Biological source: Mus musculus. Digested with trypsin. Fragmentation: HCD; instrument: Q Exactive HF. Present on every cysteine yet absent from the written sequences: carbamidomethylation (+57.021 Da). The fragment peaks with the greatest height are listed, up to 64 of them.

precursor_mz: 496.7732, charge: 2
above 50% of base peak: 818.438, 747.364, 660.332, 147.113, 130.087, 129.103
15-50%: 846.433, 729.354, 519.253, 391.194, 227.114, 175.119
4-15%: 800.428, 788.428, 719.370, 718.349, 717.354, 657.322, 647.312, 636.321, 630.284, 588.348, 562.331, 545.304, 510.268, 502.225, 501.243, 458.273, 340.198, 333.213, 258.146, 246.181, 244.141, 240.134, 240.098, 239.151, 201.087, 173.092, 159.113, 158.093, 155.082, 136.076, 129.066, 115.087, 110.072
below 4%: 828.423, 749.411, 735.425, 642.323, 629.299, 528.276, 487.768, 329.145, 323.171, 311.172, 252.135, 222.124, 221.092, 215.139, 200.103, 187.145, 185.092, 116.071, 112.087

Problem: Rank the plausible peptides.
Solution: SRLTSDSVK, firm

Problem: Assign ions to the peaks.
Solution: {"imm R-NH3": 112.087, "y1-H2O": 129.103, "y1-NH3": 130.087, "y1": 147.113, "LT-CO internal": 187.145, "LT internal": 215.139, "b2-NH3": 227.114, "b2": 244.141, "y2": 246.181, "y3": 333.213, "b3-NH3": 340.198, "b4": 458.273, "prec-H2O++": 487.768, "b5-NH3": 528.276, "b5": 545.304, "y6": 636.321, "b6-H2O": 642.323, "b6": 660.332, "a7": 719.370, "b7-H2O": 729.354, "b7": 747.364, "y7": 749.411, "a8": 818.438, "b8-H2O": 828.423, "b8": 846.433}

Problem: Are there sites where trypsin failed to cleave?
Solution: 1 altogether: after R2.

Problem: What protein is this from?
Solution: Pyruvate carboxylase, mitochondrial (Pc, Q05920), residues 289 to 297 (shared; other genes: 1).

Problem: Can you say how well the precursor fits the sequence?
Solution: A theoretical m/z of 496.7722 puts the error at +2.0 ppm.